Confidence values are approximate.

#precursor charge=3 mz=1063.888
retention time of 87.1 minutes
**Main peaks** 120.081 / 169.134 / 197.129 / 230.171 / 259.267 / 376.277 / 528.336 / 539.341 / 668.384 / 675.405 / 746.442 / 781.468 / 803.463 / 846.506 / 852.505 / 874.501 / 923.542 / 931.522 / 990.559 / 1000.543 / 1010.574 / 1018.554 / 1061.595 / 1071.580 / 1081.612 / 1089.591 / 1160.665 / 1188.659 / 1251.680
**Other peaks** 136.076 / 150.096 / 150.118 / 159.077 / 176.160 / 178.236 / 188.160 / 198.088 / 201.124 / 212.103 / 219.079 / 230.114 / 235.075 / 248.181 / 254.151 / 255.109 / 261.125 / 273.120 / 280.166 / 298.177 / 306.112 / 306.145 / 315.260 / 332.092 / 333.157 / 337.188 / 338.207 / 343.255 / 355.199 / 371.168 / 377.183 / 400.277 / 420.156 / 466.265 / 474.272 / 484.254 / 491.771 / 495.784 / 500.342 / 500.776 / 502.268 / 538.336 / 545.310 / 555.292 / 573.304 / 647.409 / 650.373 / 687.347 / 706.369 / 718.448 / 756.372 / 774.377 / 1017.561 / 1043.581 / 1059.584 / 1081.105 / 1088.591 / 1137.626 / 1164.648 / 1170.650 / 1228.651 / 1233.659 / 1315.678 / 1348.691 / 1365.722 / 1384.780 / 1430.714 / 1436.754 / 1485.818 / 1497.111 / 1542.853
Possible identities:
* [TMT6plex]-IGQFAGAGSAVPVTGFANSM[Oxidation]ASAALEYK[TMT6plex] (secure)
Formula: C137[13C]8H227N33[15N]2O43S
Monoisotopic mass: 3188.6582 Da
Intensity explained: 86%
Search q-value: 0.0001
Taxon: Bacillus subtilis
Neutral mass: 3188.642 Da
Order not fixed by the main ion series: P12-V13, F16-N18
Assignments: b10 = 1089.591 | b11 = 1188.659 | b6 = 803.463 | b9 = 1018.554 | b5 = 746.442 | y2 = 539.341 | b7 = 874.501 | y4 = 781.468 | y3 = 668.384 | b4 = 675.405 | y1 = 376.277 | whole tag = 230.171 | y5 = 852.505 | y7 = 1010.574 | b10-H2O = 1071.580 | a10 = 1061.595 | y6 = 923.542 | b3 = 528.336 | y8 = 1081.612 | b9-H2O = 1000.543 | b8 = 931.522 | a11 = 1160.665 | a9 = 990.559 | int. VP-CO = 169.134 | a7 = 846.506 | y10-CH4SO = 1251.680 | imm. F = 120.081 | int. VP = 197.129 | y9-CH4SO = 1164.648 | int. PVT = 298.177 | a4 = 647.409 | y11-CH4SO = 1365.722 | b1 = 343.255 | int. SAVP = 355.199 | b2 = 400.277 | y12-CH4SO = 1436.754 | int. PVTGFA = 573.304 | int. TGF = 306.145 | a3 = 500.342 | a5 = 718.448 | y3-H2O = 650.373 | a1 = 315.260 | b13 = 1384.780 | int. PVT-H2O = 280.166 | int. PVTGF = 502.268 | int. ANS-H2O = 255.109 | b11-H2O = 1170.650 | y9 = 1228.651 | int. VT = 201.124 | int. ASA-H2O = 212.103 | int. TGFA = 377.183 | int. ANS = 273.120 | b14 = 1485.818 | int. SM[Oxidation] = 235.075 | imm. Y = 136.076 | b15 = 1542.853 | y10 = 1315.678 | int. SM[Oxidation]A = 306.112 | int. SA = 159.077 | int. ANSM[Oxidation] = 420.156 | int. M[Oxidation]A = 219.079 | int. ASA = 230.114 | int. GQF = 333.157

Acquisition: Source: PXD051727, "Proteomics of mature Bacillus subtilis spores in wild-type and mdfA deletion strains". Sampled organism(s): Bacillus subtilis PY79. Sample conditions: strain: PY79; material: mature spores; extract: high pH reversed-phase peptide fraction; fraction: 6. Cleaved with trypsin. Spectrometer: Orbitrap Fusion.